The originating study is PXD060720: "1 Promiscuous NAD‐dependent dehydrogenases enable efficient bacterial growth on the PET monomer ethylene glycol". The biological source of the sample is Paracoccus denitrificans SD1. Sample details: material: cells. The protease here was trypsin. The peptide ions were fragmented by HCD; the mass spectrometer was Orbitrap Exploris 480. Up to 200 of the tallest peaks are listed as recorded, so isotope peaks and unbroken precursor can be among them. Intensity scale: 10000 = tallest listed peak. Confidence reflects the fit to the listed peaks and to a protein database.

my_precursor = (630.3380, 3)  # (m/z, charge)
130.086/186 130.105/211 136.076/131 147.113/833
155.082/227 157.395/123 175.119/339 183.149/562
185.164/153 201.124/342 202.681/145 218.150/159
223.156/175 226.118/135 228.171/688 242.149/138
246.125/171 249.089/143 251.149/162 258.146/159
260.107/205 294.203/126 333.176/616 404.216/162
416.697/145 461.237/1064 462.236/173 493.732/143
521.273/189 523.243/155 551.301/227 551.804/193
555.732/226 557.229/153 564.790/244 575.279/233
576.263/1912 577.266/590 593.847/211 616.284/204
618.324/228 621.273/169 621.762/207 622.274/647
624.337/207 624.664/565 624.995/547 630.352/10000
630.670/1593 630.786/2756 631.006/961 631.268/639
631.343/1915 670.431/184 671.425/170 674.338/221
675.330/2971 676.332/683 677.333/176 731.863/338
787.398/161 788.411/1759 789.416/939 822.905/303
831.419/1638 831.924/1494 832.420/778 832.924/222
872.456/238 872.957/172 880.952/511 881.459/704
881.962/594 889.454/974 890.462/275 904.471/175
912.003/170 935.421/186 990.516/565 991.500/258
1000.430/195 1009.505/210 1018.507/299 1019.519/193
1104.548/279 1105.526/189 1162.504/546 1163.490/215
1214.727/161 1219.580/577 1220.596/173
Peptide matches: {"KVSINKDNTTIVDGAGEK": "very strong, 99%"}
Modifications: none
Formula: C79H137N23O30
Error: +1.1 ppm
Intensity explained: 47%
Bonds covered: 14 of 17
Protein's organism: Paracoccus denitrificans
Precursor neutral mass: 1887.992 Da
Peak annotations:
- y7, 675.330
- y6, 576.263
- y8, 788.411
- y16(2+), 831.419
- y16(2+) 13C, 831.924
- y5, 461.237
- y9, 889.454
- y8 13C, 789.416
- y1, 147.113
- y16(2+) 13C2, 832.420
- y17(2+) 13C, 881.459
- b2, 228.171
- y7 13C, 676.332
- y3, 333.176
- y17(2+) 13C2, 881.962
- y6 13C, 577.266
- y12, 1219.580
- y10, 990.516
- precursor-NH3(3+), 624.664
- precursor-NH3(3+) 13C, 624.995
- y17(2+), 880.952
- internal SI, 201.124
- y16-NH3(2+), 822.905
- y11, 1104.548
- y9 13C, 890.462
- y17-NH3(2+), 872.456
- b10(2+), 551.301
- y16(2+) 13C3, 832.924
- y13(2+), 674.338
- precursor-H2O(3+), 624.337
- b10(2+) 13C, 551.804
- y1-NH3, 130.086
- b6, 670.431
- y7 13C2, 677.333
- y5 13C, 462.236
- y17-NH3(2+) 13C, 872.957
- y4, 404.216
- y2-H2O, 258.146